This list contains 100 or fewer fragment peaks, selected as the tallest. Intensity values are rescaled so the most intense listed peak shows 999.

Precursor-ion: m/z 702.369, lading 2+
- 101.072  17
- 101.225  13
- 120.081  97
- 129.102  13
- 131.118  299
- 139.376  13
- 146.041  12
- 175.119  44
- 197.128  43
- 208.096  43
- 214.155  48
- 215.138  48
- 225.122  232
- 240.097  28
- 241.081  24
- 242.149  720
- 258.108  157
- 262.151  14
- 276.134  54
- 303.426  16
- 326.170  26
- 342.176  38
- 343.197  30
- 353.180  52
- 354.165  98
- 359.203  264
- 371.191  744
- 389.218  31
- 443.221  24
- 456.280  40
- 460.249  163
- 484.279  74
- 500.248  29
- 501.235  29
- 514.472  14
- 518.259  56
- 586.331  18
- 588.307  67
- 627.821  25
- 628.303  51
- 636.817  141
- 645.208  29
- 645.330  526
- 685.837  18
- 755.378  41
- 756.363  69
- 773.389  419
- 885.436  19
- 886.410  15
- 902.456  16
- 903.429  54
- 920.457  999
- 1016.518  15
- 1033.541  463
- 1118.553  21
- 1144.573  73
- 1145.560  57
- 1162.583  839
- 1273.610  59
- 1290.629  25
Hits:
1. IQEIFQGQTPSR 99%
Molecular formula: C61H98N18O20
Theoretical neutral mass: 1402.7205 Da
Bond coverage: 10 of 11
From protein: CotJC protein (BATR1942_10415, A0ABM5LYM1)
Position in protein: 239-250
Organism: Bacillus atrophaeus
Labelled peaks: 175.119 [y1] | 262.151 [y2] | 359.203 [y3] | 460.249 [y4] | 588.307 [y5] | 645.330 [y6] | 773.389 [y7] | 920.457 [y8] | 1033.541 [y9] | 1162.583 [y10] | 242.149 [b2] | 371.191 [b3] | 484.279 [b4] | 342.176 [y3-NH3] | 443.221 [y4-NH3] | 628.303 [y6-NH3] | 755.378 [y7-H2O] | 756.363 [y7-NH3] | 903.429 [y8-NH3] | 1016.518 [y9-NH3] | 1144.573 [y10-H2O] | 1145.560 [y10-NH3] | 1273.610 [y11-NH3] | 636.817 [y11-H2O++] | 225.122 [b2-NH3] | 353.180 [b3-H2O] | 354.165 [b3-NH3] | 214.155 [a2] | 343.197 [a3] | 456.280 [a4] | 240.097 [internal QE-H2O] | 258.108 [internal QE] | 276.134 [internal FQ] | 389.218 [internal IFQ] | 518.259 [internal QEIF] | 101.072 [imm(Q)] | 120.081 [imm(F)]

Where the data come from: Sampled organism(s): Bacillus atrophaeus ATCC 9372. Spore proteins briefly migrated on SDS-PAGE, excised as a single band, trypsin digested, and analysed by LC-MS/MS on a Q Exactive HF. Sample details: strain: ATCC 9372; material: spores; extract: SDS-PAGE single band, trypsin digest. Protein cleavage by trypsin. Instrument of acquisition: Q Exactive HF.